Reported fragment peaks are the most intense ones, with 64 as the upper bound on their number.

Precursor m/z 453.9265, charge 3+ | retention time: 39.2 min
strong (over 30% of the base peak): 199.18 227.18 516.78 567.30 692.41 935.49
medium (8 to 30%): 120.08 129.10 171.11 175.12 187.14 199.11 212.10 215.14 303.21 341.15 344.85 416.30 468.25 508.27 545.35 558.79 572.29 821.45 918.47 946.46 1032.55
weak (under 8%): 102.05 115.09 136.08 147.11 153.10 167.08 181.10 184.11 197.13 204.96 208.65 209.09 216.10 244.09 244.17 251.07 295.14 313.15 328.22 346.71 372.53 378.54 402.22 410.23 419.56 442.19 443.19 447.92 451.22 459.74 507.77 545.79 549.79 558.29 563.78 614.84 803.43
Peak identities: E immonium at 102.05, F immonium at 120.08, int(TP-CO) at 171.11, y(1) at 175.12, int(TP-H2O) at 181.10, int(PN-CO) at 184.11, int(LT-CO) at 187.14, int(LT-H2O) at 197.13, int(TP) at 199.11, a(2) at 199.18, y(3)²⁺ at 208.65, int(PN) at 212.10, int(LT) at 215.14, int(NE-CO) at 216.10, b(2) at 227.18, int(NE) at 244.09, int(TPN-H2O) at 295.14, y(2) at 303.21, int(TPN) at 313.15, b(3) at 328.22, int(PNE) at 341.15, y(8)³⁺ at 344.85, y(5)²⁺ at 346.71, y(9)³⁺ at 378.54, y(6)-H2O²⁺ at 402.22, y(3) at 416.30, int(TPNE) at 442.19, precursor-H2O³⁺ at 447.92, y(7)-NH3²⁺ at 459.74, y(7)²⁺ at 468.25, y(8)-H2O²⁺ at 507.77, y(8)-NH3²⁺ at 508.27, y(8)²⁺ at 516.78, y(9)-H2O²⁺ at 558.29, y(9)-NH3²⁺ at 558.79, y(9)²⁺ at 567.30, y(10)-H2O²⁺ at 614.84, y(5) at 692.41, y(6)-H2O at 803.43, y(6) at 821.45, y(7)-NH3 at 918.47, y(7) at 935.49, y(8) at 1032.55
Match: LLTPNEFEIKR [confident, 99%]
Monoisotopic mass: 1358.7558 Da | Mass error: +1.4 ppm | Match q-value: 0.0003

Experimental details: Cleaved with trypsin. Spectra from Orbitrap Fusion, fragmentation method HCD.